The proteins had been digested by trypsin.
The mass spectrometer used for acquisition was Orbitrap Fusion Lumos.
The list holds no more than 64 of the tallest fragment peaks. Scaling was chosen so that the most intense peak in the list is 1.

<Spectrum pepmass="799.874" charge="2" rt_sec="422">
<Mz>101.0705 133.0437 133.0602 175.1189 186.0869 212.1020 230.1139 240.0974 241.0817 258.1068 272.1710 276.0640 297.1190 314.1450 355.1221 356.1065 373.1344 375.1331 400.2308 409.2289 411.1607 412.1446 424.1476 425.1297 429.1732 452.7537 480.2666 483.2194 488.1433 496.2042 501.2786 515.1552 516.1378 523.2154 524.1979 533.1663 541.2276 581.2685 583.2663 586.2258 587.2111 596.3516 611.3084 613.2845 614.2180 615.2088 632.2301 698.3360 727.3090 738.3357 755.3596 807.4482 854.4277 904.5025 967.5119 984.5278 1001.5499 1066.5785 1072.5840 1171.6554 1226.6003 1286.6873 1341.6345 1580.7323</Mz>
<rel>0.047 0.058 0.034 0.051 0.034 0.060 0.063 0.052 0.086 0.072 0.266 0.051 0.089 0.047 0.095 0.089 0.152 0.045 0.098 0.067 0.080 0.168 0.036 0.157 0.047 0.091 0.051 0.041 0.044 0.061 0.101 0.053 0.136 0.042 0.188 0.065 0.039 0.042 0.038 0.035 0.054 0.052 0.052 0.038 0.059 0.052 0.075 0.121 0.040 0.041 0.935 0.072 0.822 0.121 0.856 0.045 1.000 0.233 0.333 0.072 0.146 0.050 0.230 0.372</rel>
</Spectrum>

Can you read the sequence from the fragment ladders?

The precursor ion at m/z 799.874 carries charge 2+, so its neutral mass is 1597.733 Da.

y series (read from the C-terminus; start 19.018, water plus a proton):
y1 175.1189: +156.1011 = R
y2 272.1710: +97.0521 = P
y3 409.2289: +137.0579 = H
y4 480.2666: +71.0377 = A
y5 611.3084: +131.0418 = M
y6 698.3360: +87.0276 = S
y7 755.3596: +57.0236 = G
y8 854.4277: +99.0681 = V
y9 967.5119: +113.0842 = L/I
y10 1066.5785: +99.0666 = V
y11 1226.6003: +160.0218 = C(+57.02)
y12 1341.6345: +115.0342 = D
Whole peptide (MH+) minus the last y ion: 257.11 = tentatively A + W, or E + Q, order unknown

The b-ion series, read from the N-terminus, with a start of 1.007 (one proton):
b2 258.1068: +257.0995 = tentatively A + W, or C(+57.02) + P, or E + Q, order unknown
b3 373.1344: +115.0276 = D
b4 533.1663: +160.0319 = C(+57.02)
b5 632.2301: +99.0638 = V

Sequence with mass gaps: [gap 257.0995]DC(cam)VLVGSMAHPR. L stands for leucine or isoleucine, which have the same mass.

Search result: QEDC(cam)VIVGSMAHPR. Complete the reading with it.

QE weighs 257.101, for the gap of 257.0995.
Whole peptide: calculated 1597.734 Da, measured 1597.733.

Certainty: 99%
Peak annotations: 175.12 is y(1)+ | 272.17 is y(2)+ | 409.23 is y(3)+ | 480.27 is y(4)+ | 611.31 is y(5)+ | 698.34 is y(6)+ | 755.36 is y(7)+ | 854.43 is y(8)+ | 967.51 is y(9)+ | 1066.58 is y(10)+ | 1226.60 is y(11)+ | 1341.63 is y(12)+ | 258.11 is b(2)+ | 373.13 is b(3)+ | 533.17 is b(4)+ | 632.23 is b(5)+ | 738.34 is y(7)-NH3+ | 240.10 is b(2)-H2O+ | 241.08 is b(2)-NH3+ | 355.12 is b(3)-H2O+ | 356.11 is b(3)-NH3+ | 515.16 is b(4)-H2O+ | 516.14 is b(4)-NH3+ | 614.22 is b(5)-H2O+ | 615.21 is b(5)-NH3+ | 727.31 is b(6)-H2O+ | 101.07 is a(1)+ | 230.11 is a(2)+ | 276.06 is internal-DC(cam) | 375.13 is internal-DC(cam)V | 133.04 is immonium C(cam)